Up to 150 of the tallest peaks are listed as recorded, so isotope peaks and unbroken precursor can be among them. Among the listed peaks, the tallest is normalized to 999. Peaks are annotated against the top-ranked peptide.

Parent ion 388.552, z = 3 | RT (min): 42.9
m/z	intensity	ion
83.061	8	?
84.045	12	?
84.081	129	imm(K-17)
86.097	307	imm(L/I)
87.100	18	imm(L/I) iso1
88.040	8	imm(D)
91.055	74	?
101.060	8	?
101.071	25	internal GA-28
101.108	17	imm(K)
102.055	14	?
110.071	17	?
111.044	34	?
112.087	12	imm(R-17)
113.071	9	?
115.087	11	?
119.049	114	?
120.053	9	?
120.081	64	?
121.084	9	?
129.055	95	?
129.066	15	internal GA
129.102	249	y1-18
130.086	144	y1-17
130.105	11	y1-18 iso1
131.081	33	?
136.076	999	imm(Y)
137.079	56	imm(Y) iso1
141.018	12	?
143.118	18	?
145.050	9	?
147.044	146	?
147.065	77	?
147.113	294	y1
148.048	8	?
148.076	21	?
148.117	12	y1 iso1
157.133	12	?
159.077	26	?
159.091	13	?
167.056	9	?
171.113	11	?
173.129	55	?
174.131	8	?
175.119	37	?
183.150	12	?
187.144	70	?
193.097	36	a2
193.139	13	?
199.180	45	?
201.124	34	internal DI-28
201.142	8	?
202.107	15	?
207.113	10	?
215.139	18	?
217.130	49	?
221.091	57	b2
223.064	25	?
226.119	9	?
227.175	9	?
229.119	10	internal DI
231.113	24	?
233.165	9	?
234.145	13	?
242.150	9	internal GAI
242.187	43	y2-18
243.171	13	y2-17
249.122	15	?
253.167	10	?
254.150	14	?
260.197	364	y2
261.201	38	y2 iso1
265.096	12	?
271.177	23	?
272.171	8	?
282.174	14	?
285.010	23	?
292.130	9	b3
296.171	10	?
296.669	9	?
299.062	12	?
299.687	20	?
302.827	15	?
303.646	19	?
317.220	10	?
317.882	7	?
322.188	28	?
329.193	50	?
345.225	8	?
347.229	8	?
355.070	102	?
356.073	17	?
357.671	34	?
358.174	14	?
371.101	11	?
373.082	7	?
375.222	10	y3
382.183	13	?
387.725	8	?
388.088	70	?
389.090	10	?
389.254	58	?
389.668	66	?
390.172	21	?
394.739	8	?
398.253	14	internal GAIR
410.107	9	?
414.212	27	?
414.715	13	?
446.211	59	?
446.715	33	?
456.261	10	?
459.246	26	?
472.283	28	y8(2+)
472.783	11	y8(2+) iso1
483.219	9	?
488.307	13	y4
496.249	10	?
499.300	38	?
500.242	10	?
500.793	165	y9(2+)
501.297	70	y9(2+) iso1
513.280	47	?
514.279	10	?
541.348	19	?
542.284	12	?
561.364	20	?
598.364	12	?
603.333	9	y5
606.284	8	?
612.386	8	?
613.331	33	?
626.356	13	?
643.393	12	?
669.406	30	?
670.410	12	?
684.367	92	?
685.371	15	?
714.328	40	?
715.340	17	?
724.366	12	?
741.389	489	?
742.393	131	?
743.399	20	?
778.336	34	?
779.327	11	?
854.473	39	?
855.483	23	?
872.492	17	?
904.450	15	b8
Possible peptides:
1) YGAIRDIDLK 0.99
PTMs: none
Molecular formula: C52H86N14O16
Theoretical neutral mass: 1162.6346 Da
Backbone bonds with an ion: 8 of 9
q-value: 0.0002
Species: Mus musculus
Precursor neutral mass: 1162.634 Da

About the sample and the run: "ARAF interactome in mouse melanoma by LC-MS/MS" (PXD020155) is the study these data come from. Material from Mus musculus was analysed. Sample conditions: strain: NRAS-mutated mouse melanoma cells; material: cultured melanoma cells; medium: HAM F-12 with 10% fetal bovine serum; extract: anti-ARAF immunoprecipitation, on-bead tryptic digest. The protein sample was treated with trypsin for digestion. The spectra come from Q Exactive HF-X, and fragmentation was by HCD.